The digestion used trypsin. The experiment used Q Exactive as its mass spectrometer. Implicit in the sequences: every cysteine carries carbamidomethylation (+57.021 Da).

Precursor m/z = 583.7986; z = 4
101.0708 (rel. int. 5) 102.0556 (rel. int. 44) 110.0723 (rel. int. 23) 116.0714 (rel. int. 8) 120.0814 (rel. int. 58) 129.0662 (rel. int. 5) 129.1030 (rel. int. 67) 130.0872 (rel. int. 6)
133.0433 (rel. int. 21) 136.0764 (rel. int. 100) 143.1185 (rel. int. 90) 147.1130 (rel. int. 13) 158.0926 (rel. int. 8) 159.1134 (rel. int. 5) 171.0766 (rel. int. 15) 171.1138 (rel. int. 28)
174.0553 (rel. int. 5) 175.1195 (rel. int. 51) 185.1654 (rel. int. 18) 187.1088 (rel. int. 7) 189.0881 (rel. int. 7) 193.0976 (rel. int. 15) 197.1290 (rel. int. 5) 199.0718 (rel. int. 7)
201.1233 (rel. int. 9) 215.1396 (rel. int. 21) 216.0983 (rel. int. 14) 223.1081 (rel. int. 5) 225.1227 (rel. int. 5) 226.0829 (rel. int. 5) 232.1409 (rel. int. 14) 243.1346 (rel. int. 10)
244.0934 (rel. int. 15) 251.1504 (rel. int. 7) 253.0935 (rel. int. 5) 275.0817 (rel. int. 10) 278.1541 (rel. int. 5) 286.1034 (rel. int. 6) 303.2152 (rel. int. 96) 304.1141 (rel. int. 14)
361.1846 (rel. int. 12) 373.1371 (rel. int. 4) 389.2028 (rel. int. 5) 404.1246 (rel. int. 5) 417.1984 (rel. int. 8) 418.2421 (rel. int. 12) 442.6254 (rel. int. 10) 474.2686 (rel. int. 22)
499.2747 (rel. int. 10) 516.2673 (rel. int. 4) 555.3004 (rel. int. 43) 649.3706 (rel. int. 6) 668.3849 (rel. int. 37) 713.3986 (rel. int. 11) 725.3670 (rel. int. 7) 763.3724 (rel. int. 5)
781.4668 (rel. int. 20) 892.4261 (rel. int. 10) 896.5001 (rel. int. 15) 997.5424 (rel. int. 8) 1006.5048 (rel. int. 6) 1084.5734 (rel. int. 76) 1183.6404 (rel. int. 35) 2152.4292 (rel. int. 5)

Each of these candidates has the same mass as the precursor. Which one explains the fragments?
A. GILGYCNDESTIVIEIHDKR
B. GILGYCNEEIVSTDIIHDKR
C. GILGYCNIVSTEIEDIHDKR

Choice B (GILGYCNEEIVSTDIIHDKR).

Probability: 99%
Assigned peaks:
m/z 175.1195: y1
m/z 303.2152: y2
m/z 418.2421: y3
m/z 555.3004: y4
m/z 278.1541: y4++
m/z 668.3849: y5
m/z 781.4668: y6
m/z 896.5001: y7
m/z 997.5424: y8
m/z 499.2747: y8++
m/z 1084.5734: y9
m/z 1183.6404: y10
m/z 713.3986: y12++
m/z 171.1138: b2
m/z 158.0926: y1-NH3
m/z 143.1185: a2
m/z 159.1134: int(VS-CO)
m/z 171.0766: int(ST-H2O)
m/z 187.1088: int(VS)
m/z 189.0881: int(ST)
m/z 215.1396: int(EI-CO)
m/z 216.0983: int(NE-CO)
m/z 225.1227: int(EI-H2O)
m/z 226.0829: int(NE-H2O)
m/z 243.1346: int(EI)
m/z 244.0934: int(NE)
m/z 251.1504: int(IH)
m/z 253.0935: int(HD)
m/z 275.0817: int(CN)
m/z 286.1034: int(STD-H2O)
m/z 304.1141: int(STD)
m/z 373.1371: int(NEE)
m/z 404.1246: int(CNE)
m/z 417.1984: int(STDI)
m/z 102.0556: E immonium
m/z 110.0723: H immonium
m/z 133.0433: C(cam) immonium
m/z 136.0764: Y immonium